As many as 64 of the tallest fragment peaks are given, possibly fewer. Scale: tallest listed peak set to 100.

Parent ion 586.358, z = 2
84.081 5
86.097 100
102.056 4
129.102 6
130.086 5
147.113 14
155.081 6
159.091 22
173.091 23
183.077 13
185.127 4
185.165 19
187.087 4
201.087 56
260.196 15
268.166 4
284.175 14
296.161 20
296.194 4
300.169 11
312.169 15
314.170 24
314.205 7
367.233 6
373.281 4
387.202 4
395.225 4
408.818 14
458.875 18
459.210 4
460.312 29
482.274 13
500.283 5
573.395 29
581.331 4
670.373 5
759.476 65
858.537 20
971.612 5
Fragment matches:
84.081	Imm-K-17
86.097	Imm-L/I
102.056	a1
129.102	y1-18
130.086	y1-17
147.113	y1
159.091	Imm-W
173.091	a2
183.077	b2-18
185.127	internal AL
201.087	b2
260.196	y2
296.161	b3-18
296.194	internal LSL-18
300.169	internal WL
314.170	b3
314.205	internal LSL
373.281	y3
387.202	internal WLS
395.225	b4-18
460.312	y4
500.283	internal WLSL
573.395	y5
759.476	y6
858.537	y7
Suggested sequence: EALVWLSLIK
P(correct): 99%
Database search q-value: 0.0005 | Order not shown by the fragments: E1-A2

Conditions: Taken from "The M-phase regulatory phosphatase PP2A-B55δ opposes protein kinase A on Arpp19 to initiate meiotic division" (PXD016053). Organism of origin: Xenopus laevis. Proteolysis was carried out with trypsin. The measurements were made on Q Exactive Plus.